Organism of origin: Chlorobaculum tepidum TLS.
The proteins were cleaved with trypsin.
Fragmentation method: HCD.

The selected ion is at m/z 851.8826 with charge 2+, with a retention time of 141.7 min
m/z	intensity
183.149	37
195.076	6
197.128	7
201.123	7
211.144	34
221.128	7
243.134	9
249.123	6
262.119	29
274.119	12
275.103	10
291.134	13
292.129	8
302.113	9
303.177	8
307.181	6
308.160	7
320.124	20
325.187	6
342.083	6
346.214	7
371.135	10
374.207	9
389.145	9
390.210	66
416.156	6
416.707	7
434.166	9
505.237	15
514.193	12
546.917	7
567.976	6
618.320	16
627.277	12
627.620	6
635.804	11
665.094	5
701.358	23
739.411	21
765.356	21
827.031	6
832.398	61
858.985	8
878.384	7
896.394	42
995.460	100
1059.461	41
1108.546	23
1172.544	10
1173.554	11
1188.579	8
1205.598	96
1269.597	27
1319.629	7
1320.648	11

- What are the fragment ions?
  995.460 (y9-CH4SO) | 1205.598 (y11-CH4SO) | 390.210 (y4) | 832.398 (y8-CH4SO) | 896.394 (y8) | 1059.461 (y9) | 1269.597 (y11) | 1108.546 (y10-CH4SO) | 701.358 (y7-CH4SO) | 765.356 (y7) | 320.124 (b3) | 618.320 (y6) | 505.237 (y5) | 627.277 (b6-NH3) | 514.193 (b5-NH3) | 1173.554 (y10 M+1) | 1172.544 (y10) | 302.113 (b3-H2O) | 434.166 (b4) | 374.207 (int PLY) | 292.129 (a3) | 303.177 (y3) | 878.384 (y8-H2O) | 325.187 (int NPL) | 416.156 (b4-H2O)

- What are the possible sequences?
  1. DGFNPLYMM(+15.99)LDSGAR [98%]

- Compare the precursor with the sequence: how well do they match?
  Computed m/z 851.8818, giving +0.9 ppm error.

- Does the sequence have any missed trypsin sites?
  It has none.

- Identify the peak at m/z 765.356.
  For m/z 765.356, the assignment is y7: the last 7 residues (MLDSGAR), charge 1+.

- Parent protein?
  DNA-directed RNA polymerase subunit beta' (rpoC, Q8KG14), residues 764 to 778.